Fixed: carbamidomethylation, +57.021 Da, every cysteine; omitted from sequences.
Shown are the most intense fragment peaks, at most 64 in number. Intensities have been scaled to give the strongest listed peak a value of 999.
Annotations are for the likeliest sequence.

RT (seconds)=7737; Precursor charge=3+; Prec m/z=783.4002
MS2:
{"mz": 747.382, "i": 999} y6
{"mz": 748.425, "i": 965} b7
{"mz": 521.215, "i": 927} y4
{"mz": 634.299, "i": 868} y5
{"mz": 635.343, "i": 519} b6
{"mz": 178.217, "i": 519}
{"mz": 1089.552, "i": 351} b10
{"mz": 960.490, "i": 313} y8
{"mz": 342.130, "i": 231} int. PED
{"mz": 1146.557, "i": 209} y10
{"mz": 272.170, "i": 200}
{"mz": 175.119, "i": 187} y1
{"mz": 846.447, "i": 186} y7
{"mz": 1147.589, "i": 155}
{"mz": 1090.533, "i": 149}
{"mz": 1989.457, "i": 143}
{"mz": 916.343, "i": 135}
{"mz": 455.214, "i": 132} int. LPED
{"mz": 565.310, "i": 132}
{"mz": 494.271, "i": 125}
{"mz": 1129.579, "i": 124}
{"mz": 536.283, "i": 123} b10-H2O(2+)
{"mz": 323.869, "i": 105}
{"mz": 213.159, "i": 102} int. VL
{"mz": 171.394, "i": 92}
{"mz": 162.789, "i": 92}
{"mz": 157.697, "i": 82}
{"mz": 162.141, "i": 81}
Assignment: VDGHLLLPEDLGENVLLGCER [0.99]
Mods: only the fixed ones | Formula: C101H166N28O34S | Monoisotopic mass: 2347.1842 Da | Share of listed intensity explained: 74% | Bond coverage: 10 of 20 | Protein match: Protein crumbs homolog 2 (CRB2, Q5IJ48)

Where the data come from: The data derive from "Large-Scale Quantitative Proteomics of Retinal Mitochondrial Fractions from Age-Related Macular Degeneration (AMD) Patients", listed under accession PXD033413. The specimen is from Homo sapiens. Sample details: material: retinal pigment epithelium, organelle-enriched fraction; clinical group: no AMD (Minnesota Grading System stage 1). Protein digestion was performed with trypsin. What were the spectra measured on? Orbitrap Fusion Lumos.